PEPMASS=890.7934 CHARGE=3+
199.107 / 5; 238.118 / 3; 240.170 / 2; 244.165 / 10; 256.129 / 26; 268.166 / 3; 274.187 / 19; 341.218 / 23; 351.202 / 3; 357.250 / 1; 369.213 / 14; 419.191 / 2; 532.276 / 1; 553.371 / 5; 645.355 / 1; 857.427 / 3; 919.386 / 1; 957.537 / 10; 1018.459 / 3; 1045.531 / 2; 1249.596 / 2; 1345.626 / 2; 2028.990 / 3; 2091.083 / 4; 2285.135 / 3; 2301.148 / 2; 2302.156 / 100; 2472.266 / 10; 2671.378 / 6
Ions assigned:
ion	m/z
y2	274.187
y8	957.537
y19	2302.156
y21	2472.266
b2	199.107
b3	256.129
b4	369.213
b15++	857.427
y19-NH3	2285.135
b3-H2O	238.118
b4-H2O	351.202
a4	341.218
internal-PGI	268.166
Likeliest peptide: TPGIPDELFERTEEVPITKEDVR
How sure: strong, 90%
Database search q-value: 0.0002; Source protein: Probable cobalt-precorrin-6B C(15)-methyltransferase (decarboxylating) (cbiT, A0A060HTY4); Organism: Nitrososphaera viennensis; Precursor neutral mass: 2669.358 Da

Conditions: Sample: Nitrososphaera viennensis EN76. The sample: strain: EN76; material: cells; treatment: copper limitation (TETA chelator); time: 13 days; extract: TRIzol protein extract. The digestion used trypsin. Instrument of acquisition: Q Exactive Plus. Where isotope peaks gave a fragment's charge, it was converted to its singly charged m/z.